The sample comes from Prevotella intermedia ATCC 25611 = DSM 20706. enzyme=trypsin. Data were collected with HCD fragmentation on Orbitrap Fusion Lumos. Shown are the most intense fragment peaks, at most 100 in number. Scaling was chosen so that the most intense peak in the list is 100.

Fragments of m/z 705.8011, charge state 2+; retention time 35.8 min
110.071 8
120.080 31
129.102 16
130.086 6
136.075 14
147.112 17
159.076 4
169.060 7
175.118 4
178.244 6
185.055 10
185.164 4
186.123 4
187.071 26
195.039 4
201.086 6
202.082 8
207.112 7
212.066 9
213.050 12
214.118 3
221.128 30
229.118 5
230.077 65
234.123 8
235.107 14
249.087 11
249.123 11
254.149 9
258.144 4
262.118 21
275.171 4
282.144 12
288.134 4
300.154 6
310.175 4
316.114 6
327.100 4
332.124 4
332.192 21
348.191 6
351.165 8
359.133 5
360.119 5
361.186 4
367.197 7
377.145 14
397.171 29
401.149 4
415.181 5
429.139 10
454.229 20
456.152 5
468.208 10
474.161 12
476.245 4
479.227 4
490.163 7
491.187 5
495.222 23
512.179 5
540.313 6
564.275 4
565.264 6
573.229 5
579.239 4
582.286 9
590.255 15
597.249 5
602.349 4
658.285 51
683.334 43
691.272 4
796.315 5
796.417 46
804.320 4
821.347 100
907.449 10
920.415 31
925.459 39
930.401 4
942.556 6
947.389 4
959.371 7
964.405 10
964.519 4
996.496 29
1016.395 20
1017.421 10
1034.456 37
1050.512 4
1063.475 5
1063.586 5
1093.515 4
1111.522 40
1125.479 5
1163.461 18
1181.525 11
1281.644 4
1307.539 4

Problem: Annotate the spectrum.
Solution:
| m/z | ion |
|---|---|
| 147.112 | y1 |
| 275.171 | y2 |
| 332.192 | y3 |
| 495.222 | y4 |
| 658.285 | y5 |
| 821.347 | y6 |
| 920.415 | y7 |
| 1034.456 | y8 |
| 1181.525 | y9 |
| 230.077 | b2 |
| 377.145 | b3 |
| 491.187 | b4 |
| 590.255 | b5 |
| 129.102 | y1-H2O |
| 130.086 | y1-NH3 |
| 258.144 | y2-NH3 |
| 804.320 | y6-NH3 |
| 212.066 | b2-H2O |
| 213.050 | b2-NH3 |
| 359.133 | b3-H2O |
| 360.119 | b3-NH3 |
| 474.161 | b4-NH3 |
| 573.229 | b5-NH3 |
| 202.082 | a2 |
| 186.123 | internal NV-CO |
| 214.118 | internal NV |
| 234.123 | internal NF-CO |
| 262.118 | internal NF |
| 327.100 | internal YM(diox) |
| 361.186 | internal FNV |
| 490.163 | internal YYM(diox) |
| 512.179 | internal YM(diox)GQ |
| 120.080 | F immonium |
| 136.075 | Y immonium |

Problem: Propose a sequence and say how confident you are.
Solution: DNFNVYYM(diox)GQK
Chance of being right: 90%

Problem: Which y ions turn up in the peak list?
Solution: y1, y2, y3, y4, y5, y6, y7, y8 and y9.

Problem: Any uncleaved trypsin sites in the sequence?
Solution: Count: 0.

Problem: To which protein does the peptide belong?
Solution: DKNYY family protein (CTM58_10830, A0A2M8TQL7), residues 146 to 156; the same sequence is also encoded elsewhere (other genes: 12).

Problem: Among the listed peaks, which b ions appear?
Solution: b2, b3, b4 and b5.